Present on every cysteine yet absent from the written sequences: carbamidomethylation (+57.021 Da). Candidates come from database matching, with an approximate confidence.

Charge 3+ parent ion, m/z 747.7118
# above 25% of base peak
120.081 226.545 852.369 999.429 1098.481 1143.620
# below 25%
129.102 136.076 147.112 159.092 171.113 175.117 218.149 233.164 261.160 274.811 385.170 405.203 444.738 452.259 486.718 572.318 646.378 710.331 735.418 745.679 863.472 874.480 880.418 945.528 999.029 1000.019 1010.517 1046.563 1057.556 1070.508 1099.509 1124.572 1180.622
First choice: DGNFRFDFVPTADISELVAK
Estimated probability: 90%
Modifications: none
Error: +1.0 ppm
Matched intensity: 44%
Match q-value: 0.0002
Observed mass: 2240.114 Da
Order not fixed by the main ion series: D1-D7, D13-I14, S15-V18
What each peak is: 147.112 = y1 +K, 218.149 = y2 +A, 646.378 = y6, 874.480 = y8 +DI, 945.528 = y9 +A, 1046.563 = y10 +T, 1143.620 = y11 +P, 572.318 = y11++, 852.369 = b7, 999.429 = b8 +F, 1098.481 = b9 +V, 129.102 = y1-H2O, 1070.508 = a9, 385.170 = PTAD internal, 120.081 = immonium F

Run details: Sample: Fomitopsis pinicola. The protein sample was treated with trypsin for digestion. Data acquired on Orbitrap Exploris 480.